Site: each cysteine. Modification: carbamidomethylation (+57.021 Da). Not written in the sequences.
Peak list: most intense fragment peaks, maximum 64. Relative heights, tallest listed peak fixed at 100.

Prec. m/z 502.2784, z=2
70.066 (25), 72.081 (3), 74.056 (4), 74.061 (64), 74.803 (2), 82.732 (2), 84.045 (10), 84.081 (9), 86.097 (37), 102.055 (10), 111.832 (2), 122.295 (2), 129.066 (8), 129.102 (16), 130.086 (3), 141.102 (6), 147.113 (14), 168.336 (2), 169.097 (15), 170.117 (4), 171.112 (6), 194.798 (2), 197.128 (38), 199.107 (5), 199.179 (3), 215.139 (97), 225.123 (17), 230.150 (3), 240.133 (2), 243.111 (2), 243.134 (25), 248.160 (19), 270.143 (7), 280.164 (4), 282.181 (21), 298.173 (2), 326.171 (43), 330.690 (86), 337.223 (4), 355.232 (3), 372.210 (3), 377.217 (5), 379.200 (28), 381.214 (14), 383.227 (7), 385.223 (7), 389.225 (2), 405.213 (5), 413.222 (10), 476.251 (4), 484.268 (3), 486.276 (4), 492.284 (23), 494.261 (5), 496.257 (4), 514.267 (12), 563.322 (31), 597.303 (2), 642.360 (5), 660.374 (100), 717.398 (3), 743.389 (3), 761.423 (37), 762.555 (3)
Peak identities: 147.113 [y1] | 248.160 [y2] | 379.200 [y3] | 492.284 [y4] | 563.322 [y5] | 660.374 [y6] | 330.690 [y6++] | 761.423 [y7] | 381.214 [y7++] | 243.134 [b2] | 129.102 [y1-H2O] | 130.086 [y1-NH3] | 230.150 [y2-H2O] | 642.360 [y6-H2O] | 372.210 [y7-H2O++] | 225.123 [b2-H2O] | 326.171 [b3-H2O] | 494.261 [b5-H2O] | 102.055 [a1] | 215.139 [a2] | 141.102 [int(PA-CO)] | 169.097 [int(PA)] | 171.112 [int(TP-CO)] | 199.107 [int(TP)] | 270.143 [int(TPA)] | 282.181 [int(PAL)] | 383.227 [int(ITPA)] | 413.222 [int(PALM)] | 514.267 [int(PALMT)] | 70.066 [immonium P] | 74.061 [immonium T] | 84.045 [immonium E-H2O] | 84.081 [immonium K-NH3] | 86.097 [immonium L/I]
Call: EITPALMTK, probability 99%
Modifications: none; Molecular formula: C44H78N10O14S; Precursor mass error: +0.3 ppm; Share of listed intensity explained: 86%; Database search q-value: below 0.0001; Protein's organism: Bacillus atrophaeus; Neutral mass: 1002.542 Da; Residues whose order the peaks leave open: E1-I2

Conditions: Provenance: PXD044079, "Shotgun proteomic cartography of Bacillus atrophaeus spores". Origin (species): Bacillus atrophaeus ATCC 9372. Shotgun proteomics was used to catalogue the proteome of Bacillus atrophaeus spores, a biological indicator used to test decontamination procedures. Four spore protein samples were analysed. Recorded for this sample: strain: ATCC 9372; material: spores; extract: SDS-PAGE single band, trypsin digest. Peptides were generated by digestion with trypsin. The instrument used was Q Exactive HF.